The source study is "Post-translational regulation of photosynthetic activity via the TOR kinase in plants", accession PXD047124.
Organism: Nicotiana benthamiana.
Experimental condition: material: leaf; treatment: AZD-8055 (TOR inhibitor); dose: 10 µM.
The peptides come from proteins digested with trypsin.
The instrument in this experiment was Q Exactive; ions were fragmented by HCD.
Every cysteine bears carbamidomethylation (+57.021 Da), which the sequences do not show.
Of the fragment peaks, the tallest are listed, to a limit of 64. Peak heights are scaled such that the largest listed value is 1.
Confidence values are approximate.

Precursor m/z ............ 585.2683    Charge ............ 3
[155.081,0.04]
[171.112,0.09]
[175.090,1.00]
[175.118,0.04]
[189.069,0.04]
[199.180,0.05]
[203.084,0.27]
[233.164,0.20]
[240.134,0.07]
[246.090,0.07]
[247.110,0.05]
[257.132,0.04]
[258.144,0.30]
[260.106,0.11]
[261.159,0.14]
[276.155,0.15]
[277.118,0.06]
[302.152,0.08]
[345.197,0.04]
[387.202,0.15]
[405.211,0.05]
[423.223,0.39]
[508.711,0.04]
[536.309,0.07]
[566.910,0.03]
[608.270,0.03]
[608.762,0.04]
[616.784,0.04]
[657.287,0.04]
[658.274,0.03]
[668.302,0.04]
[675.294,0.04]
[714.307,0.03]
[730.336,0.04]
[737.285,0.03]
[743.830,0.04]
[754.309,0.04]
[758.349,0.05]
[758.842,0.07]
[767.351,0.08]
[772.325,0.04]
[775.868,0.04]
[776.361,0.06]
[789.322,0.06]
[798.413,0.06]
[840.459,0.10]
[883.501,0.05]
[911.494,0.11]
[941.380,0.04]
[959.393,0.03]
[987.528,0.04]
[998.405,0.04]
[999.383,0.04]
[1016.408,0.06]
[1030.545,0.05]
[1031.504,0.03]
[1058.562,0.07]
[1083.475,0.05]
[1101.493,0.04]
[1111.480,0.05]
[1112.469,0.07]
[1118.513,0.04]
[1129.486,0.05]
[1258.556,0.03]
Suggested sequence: AMGIMNSFINDIFEK, carrying an aluminium ion in place of three protons (+23.958 Da) at an undetermined site [0.90]
Measured neutral mass: 1752.783 Da
Peak identities: 171.112 int(GI) | 175.090 a2 | 189.069 int(MG) | 203.084 b2 | 233.164 int(FI-CO) | 246.090 int(MN) | 258.144 y2-H2O | 260.106 b3 | 261.159 int(FI) | 276.155 y2 | 277.118 int(FE) | 302.152 int(MGI) | 405.211 y3-H2O | 423.223 y3 | 536.309 y4 | 616.784 y10-H2O++ | 657.287 y5-H2O | 658.274 y5-NH3 | 675.294 y5 | 767.351 y13-H2O++ | 776.361 y13++ | 1118.513 y9-H2O